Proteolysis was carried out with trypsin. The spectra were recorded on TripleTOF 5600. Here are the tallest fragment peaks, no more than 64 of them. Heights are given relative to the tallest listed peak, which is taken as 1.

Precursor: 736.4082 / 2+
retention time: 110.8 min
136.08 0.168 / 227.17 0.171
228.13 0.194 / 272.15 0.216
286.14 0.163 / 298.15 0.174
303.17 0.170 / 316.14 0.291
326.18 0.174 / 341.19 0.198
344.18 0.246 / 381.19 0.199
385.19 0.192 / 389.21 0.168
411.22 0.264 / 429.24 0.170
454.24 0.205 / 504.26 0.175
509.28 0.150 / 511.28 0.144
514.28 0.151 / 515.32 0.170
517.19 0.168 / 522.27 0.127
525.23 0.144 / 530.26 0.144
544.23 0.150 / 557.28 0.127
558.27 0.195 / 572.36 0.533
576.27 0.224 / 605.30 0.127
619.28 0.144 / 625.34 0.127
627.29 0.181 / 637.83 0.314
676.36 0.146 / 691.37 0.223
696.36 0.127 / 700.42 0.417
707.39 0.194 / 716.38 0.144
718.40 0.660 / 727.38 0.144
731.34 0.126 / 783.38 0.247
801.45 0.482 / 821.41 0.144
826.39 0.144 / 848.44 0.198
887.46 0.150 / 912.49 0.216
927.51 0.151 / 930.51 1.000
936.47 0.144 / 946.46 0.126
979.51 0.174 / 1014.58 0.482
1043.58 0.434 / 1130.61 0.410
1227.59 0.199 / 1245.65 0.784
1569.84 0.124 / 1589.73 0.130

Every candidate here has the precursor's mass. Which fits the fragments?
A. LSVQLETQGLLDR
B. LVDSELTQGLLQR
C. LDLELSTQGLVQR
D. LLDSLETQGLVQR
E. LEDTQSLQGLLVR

Select D (LLDSLETQGLVQR). Matched b and y ion counts: 0 for A, 1 for B, 5 for C, 9 for D and 0 for E.

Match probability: 0.99
Fragment assignments:
* 930.51 = y8
* 1245.65 = y11
* 572.36 = y5
* 801.45 = y7
* 1043.58 = y9
* 700.42 = y6
* 1130.61 = y10
* 411.22 = b4-H2O
* 912.49 = y8-H2O
* 303.17 = y2
* 429.24 = b4